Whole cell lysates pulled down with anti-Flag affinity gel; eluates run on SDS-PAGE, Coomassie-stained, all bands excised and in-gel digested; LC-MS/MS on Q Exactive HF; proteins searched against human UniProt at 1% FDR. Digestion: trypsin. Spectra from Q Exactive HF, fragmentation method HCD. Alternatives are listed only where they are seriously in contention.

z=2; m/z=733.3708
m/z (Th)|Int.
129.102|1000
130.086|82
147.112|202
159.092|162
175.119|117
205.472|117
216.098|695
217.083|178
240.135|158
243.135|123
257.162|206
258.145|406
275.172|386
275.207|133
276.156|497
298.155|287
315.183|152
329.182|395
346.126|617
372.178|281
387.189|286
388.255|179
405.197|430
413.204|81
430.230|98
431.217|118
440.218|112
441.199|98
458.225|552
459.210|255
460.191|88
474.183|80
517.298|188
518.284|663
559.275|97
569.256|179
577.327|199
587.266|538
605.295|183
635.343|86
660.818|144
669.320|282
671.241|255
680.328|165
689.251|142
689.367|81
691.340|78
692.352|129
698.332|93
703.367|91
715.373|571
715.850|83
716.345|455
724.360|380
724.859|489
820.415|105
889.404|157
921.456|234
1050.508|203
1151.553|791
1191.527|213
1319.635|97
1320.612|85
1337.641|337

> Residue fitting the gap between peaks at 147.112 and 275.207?
Between the peaks lies a gap of 128.095, matching lysine (K), for which the residue mass is 128.095.

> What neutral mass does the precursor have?
M = (m/z − 1.00728) × 2 = 1464.727 Da.

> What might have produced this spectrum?
- KWTETQDSSQKK (firm, 99%)

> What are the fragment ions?
147.112 [y(1) +K], 275.207 [y(2) +K], 577.327 [y(5) +SSQ], 692.352 [y(6) +D], 820.415 [y(7) +Q], 921.456 [y(8) +T], 1050.508 [y(9) +E], 1151.553 [y(10) +T], 1337.641 [y(11) +W], 669.320 [y(11)++], 315.183 [b(2) +KW], 889.404 [b(7)], 1191.527 [b(10) +SSQ], 1319.635 [b(11) +K], 129.102 [y(1)-H2O], 130.086 [y(1)-NH3], 1320.612 [y(11)-NH3], 298.155 [b(2)-NH3], 587.266 [b(10)-H2O++], 724.360 [prec-H2O++], 724.859 [prec-NH3++], 474.183 [internal ETQD], 159.092 [immonium W]

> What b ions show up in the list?
b2, b7, b10 and b11.

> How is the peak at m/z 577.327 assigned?
The m/z 577.327 peak is y(5), meaning the last 5 residues (SSQKK), charge 1+.